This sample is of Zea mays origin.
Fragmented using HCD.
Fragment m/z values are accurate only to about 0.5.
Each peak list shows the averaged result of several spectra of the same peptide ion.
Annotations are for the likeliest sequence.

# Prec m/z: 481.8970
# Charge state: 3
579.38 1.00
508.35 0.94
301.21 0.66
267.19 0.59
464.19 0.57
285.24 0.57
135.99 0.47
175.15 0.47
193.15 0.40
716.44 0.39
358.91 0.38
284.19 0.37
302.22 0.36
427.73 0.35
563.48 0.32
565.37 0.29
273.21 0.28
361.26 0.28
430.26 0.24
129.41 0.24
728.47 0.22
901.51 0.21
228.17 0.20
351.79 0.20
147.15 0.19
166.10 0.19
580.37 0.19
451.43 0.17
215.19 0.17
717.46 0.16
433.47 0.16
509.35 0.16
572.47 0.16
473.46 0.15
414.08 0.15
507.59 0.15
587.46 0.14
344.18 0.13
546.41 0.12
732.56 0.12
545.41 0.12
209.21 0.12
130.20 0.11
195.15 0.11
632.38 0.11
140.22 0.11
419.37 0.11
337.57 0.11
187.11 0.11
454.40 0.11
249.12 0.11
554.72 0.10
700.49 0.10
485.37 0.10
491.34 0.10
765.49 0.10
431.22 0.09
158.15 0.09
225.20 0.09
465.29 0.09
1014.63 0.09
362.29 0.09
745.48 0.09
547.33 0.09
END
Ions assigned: 158.15 (y1-NH3), 175.15 (y1), 273.21 (a2), 301.21 (b2), 358.91 (y6^2), 361.26 (y3), 362.29 (y3+i), 427.73 (y11^3), 430.26 (b3), 431.22 (b3+i), 433.47 (b7^2), 451.43 (y8^2), 491.34 (y4-NH3), 508.35 (y4), 509.35 (y4+i), 572.47 (y10^2), 579.38 (y5), 580.37 (y5+i), 716.44 (y6), 717.46 (y6+i), 728.47 (b6), 901.51 (y8), 1014.63 (y9)
Best candidate: YHELGQHAFGER 99%
Elemental formula: C64H90N20O19
Stretches of unproven order: G5-Q6, G10-E11